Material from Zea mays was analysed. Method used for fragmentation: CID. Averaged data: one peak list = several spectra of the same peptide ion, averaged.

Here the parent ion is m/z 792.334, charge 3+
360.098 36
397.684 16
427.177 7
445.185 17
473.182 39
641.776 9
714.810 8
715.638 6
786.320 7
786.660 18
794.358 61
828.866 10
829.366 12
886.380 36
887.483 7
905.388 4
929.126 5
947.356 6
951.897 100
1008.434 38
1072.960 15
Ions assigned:
b3	360.098
y7++	397.684
a4	445.185
b4	473.182
y12++	714.810
y18+++	715.638
precursor-H2O+++	786.320
precursor-H2O+++ isotope	786.660
y7	794.358
y14++	828.866
y14++ isotope	829.366
y15++	886.380
y8-H2O	905.388
b8	947.356
y16++	951.897
y17++	1008.434
y18++	1072.960
Match: N(+0.98)DEIMDDLFKDDEPDSYANK
Match probability: 0.90
Mods: deamidation on N1; Elemental formula: C100H147N23O42S; Monoisotopic mass: 2373.9795 Da; Intensity explained: 94%; Stretches of unproven order: N1-D2, D7-L8, F9-E13, P14-K20